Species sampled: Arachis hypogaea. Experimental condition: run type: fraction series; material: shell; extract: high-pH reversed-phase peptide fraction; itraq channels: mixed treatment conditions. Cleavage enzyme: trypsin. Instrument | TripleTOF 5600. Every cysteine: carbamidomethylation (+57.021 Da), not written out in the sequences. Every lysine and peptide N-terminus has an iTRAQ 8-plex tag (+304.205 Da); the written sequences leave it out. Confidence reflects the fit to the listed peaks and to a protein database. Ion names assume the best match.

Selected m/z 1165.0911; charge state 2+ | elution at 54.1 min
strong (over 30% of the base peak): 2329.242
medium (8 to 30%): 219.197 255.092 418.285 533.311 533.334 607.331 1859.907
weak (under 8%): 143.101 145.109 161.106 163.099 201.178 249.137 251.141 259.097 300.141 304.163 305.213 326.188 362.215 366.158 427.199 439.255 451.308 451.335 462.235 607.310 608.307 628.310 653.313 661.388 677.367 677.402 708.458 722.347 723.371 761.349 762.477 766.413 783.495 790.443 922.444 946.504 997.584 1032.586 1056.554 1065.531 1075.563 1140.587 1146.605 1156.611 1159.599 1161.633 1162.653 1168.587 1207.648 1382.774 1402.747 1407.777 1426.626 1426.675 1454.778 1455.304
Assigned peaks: y5 607.310; y6 +N(deam) 722.347; y8 +AE 922.444; y12 1426.626; b2 +LD 533.334; b4 +GS 677.367; b7 +ILE 1032.586; b8 +E 1161.633; b10 +FV 1407.777; y3-NH3 326.188; intact tag 305.213
ID: LDGSILEEFVAEN(deam)YTAPR [60%]